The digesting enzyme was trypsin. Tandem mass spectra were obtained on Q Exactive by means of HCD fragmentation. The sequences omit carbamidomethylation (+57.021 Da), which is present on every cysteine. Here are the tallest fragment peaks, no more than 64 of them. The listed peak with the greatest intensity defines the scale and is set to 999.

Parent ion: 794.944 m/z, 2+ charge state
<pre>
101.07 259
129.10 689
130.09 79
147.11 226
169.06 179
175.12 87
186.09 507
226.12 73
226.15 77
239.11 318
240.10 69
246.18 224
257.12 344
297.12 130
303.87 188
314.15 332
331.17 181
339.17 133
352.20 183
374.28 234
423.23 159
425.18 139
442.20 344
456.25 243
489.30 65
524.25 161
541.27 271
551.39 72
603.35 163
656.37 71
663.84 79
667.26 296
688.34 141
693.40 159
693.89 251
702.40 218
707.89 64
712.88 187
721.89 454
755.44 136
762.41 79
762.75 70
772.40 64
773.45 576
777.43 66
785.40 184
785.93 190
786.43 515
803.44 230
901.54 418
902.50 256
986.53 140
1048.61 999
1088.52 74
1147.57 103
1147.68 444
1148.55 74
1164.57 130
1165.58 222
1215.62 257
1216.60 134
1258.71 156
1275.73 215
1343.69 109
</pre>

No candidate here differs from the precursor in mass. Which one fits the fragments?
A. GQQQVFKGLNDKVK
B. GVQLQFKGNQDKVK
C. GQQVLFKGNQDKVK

Answer: A
Matched b and y fragment ions: 20 for A, 7 for B and 11 for C.

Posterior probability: 0.99
Labelled peaks: y1 (147.11), y2 (246.18), y3 (374.28), y4 (489.30), y5 (603.35), y7 (773.45), y8 (901.54), y9 (1048.61), y10 (1147.68), y11 (1275.73), y12(2+) (702.40), b2 (186.09), b3 (314.15), b4 (442.20), b5 (541.27), b6 (688.34), b9 (986.53), b11 (1215.62), b12 (1343.69), b13(2+) (721.89), y1-H2O (129.10), y1-NH3 (130.09), y7-H2O (755.44), y11-NH3 (1258.71), y12-H2O(2+) (693.40), y12-NH3(2+) (693.89), b2-NH3 (169.06), b3-NH3 (297.12), b4-NH3 (425.18), b5-NH3 (524.25), b12-NH3(2+) (663.84), b13-H2O(2+) (712.88), precursor-H2O(2+) (785.93), precursor-NH3(2+) (786.43), int(QQ) (257.12), imm(Q) (101.07)